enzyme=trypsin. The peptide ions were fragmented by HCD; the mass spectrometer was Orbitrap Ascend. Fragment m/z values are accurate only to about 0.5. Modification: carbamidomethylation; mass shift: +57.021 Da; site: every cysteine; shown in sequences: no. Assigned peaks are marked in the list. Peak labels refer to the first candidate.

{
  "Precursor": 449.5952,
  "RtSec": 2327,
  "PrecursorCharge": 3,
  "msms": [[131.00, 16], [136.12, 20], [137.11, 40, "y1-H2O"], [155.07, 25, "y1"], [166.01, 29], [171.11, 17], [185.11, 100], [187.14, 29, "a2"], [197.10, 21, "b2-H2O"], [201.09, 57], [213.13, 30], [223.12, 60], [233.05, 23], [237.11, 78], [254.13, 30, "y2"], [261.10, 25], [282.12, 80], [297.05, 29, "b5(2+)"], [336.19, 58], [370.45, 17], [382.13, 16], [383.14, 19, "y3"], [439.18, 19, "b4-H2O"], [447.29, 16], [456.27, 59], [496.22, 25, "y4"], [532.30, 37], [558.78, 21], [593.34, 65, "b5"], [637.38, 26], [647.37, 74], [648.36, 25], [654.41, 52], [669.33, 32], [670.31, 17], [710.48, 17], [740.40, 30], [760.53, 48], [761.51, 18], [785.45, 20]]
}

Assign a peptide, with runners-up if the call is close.
ITELK[Label:13C(6)15N(2)]EEIEVK[Label:13C(6)15N(2)] (confidence 99%)

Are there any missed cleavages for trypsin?
Missed sites: 0.

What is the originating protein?
Prefoldin subunit 4 (PFDN4, Q9NQP4), residues 33 to 43.

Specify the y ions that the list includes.
y1, y2, y3 and y4.